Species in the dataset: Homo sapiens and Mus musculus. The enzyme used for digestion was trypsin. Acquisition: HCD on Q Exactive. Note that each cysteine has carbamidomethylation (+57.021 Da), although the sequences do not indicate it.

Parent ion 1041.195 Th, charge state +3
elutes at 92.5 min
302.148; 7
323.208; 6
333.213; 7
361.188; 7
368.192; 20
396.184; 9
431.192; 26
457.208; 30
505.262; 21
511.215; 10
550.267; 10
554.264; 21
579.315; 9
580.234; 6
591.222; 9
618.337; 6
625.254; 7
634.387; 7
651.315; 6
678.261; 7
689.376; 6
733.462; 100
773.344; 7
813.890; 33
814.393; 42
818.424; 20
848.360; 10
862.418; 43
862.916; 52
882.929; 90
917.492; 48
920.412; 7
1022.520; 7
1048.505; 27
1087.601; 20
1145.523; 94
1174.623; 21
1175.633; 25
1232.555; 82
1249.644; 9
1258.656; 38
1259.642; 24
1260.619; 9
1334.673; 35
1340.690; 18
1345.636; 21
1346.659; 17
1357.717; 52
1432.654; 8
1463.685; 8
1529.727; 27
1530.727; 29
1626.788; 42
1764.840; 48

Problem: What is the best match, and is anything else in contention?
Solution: (-17.03)-QGNIDNPPKTPLVPGFECSGIVEALGDSVK
Confidence: secure

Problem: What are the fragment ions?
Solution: 302.148 -> int PGF, 323.208 -> int PPK, 333.213 -> y3, 368.192 -> a4, 396.184 -> b4, 431.192 -> int PGFE, 505.262 -> y5, 511.215 -> b5, 579.315 -> y12-NH3++, 591.222 -> int PGFEC, 618.337 -> y6, 625.254 -> b6, 634.387 -> int PPKTPL, 689.376 -> y7, 818.424 -> y8, 882.929 -> y17++, 917.492 -> y9, 1048.505 -> b10, 1087.601 -> y11, 1174.623 -> y12, 1175.633 -> y12 isotope, 1258.656 -> b12, 1334.673 -> y13, 1340.690 -> b13-NH3, 1357.717 -> b13, 1463.685 -> y14, 1764.840 -> y17

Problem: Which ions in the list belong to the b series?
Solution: b4, b5, b6, b10, b12 and b13.

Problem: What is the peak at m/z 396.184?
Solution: What appears at m/z 396.184 is b4, namely the first 4 residues (QGNI), charge 1+.

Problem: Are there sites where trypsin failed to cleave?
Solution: The enzyme failed to cut after K9, giving a count of 1.